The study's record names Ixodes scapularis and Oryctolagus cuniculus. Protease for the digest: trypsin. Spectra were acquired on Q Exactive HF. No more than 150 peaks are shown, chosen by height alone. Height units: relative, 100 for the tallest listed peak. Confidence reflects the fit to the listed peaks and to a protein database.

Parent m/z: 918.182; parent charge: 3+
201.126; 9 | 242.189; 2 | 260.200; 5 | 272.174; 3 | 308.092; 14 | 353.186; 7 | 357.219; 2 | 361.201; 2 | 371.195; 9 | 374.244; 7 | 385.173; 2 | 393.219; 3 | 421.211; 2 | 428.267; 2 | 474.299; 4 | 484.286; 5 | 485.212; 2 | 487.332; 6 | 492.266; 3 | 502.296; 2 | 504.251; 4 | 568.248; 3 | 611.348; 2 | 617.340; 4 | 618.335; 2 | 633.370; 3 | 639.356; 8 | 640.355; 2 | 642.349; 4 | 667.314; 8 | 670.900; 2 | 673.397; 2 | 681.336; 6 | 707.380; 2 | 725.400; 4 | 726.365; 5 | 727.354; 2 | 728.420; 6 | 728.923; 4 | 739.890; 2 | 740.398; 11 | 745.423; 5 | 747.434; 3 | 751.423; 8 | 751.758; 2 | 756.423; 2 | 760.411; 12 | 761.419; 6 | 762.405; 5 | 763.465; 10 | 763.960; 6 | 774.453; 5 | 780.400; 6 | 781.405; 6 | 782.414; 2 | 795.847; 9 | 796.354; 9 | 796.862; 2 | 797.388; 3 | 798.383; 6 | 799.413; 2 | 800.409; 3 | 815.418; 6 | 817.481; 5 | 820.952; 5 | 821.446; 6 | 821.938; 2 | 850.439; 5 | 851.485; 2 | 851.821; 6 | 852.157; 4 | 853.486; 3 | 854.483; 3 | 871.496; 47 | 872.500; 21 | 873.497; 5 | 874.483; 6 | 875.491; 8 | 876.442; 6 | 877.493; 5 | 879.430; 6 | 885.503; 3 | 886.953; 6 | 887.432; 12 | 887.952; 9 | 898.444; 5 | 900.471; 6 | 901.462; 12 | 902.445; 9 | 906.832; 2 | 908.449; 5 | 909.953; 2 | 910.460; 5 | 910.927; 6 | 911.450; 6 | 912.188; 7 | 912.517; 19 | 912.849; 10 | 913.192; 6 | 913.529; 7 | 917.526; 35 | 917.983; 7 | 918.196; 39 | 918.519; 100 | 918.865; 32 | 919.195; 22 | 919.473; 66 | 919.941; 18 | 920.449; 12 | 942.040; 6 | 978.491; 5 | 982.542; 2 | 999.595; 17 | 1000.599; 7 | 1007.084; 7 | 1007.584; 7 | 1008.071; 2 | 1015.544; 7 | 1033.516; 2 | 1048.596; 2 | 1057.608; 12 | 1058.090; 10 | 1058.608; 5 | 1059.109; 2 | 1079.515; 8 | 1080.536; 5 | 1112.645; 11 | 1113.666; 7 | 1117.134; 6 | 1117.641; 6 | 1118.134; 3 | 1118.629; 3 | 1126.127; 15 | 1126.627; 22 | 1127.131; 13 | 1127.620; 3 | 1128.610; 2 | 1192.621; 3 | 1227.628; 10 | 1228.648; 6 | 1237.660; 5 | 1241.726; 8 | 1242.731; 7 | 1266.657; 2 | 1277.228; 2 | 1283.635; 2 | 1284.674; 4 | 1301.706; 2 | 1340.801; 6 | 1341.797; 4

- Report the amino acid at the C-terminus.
  K (lysine).

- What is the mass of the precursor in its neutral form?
  Using (m/z − 1.00728) × 3, the mass is 2751.524 Da.

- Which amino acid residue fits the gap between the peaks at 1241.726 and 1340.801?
  Peak-to-peak difference 99.075; matches valine (V), residue mass 99.068.

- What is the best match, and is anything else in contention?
  VTSTIHTSTALDGKVEIKPTGEINLK
Estimated confidence: confident, 99%
Close rivals: nothing close

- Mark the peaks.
  b2 at 201.126, y2-H2O at 242.189, y2 at 260.200, y3-NH3 at 357.219, b4-H2O at 371.195, y3 at 374.244, internal PTGE at 385.173, a5 at 474.299, b5-H2O at 484.286, y4 at 487.332, b5 at 502.296, b6 at 639.356, b6 iso1 at 640.355, y12²⁺ at 670.900, y6 at 673.397, b7 at 740.398, y7-H2O at 756.423, y14²⁺ at 763.465, y14²⁺ iso1 at 763.960, y7 at 774.453, y15²⁺ at 820.952, y15²⁺ iso1 at 821.446, y24³⁺ at 851.485, y24³⁺ iso1 at 851.821, y24³⁺ iso2 at 852.157, y8-H2O at 853.486, y8-NH3 at 854.483, y8 at 871.496, y8 iso1 at 872.500, y8 iso2 at 873.497, y16²⁺ at 877.493, b9-H2O at 910.460, prec-H2O³⁺ at 912.188, prec-NH3³⁺ at 912.517, prec-NH3³⁺ iso1 at 912.849, y9-NH3 at 982.542, y9 at 999.595, y9 iso1 at 1000.599, y19²⁺ at 1007.084, y19²⁺ iso1 at 1007.584, y20-H2O²⁺ at 1048.596, y20²⁺ at 1057.608, y21-H2O²⁺ at 1117.134, y21-H2O²⁺ iso1 at 1117.641, y21-H2O²⁺ iso2 at 1118.134, y21-H2O²⁺ iso3 at 1118.629, y21²⁺ at 1126.127, y21²⁺ iso1 at 1126.627, y21²⁺ iso2 at 1127.131, b12 at 1227.628, y11 at 1241.726, y11 iso1 at 1242.731, b13-H2O at 1266.657, b13 at 1284.674, y12 at 1340.801, y12 iso1 at 1341.797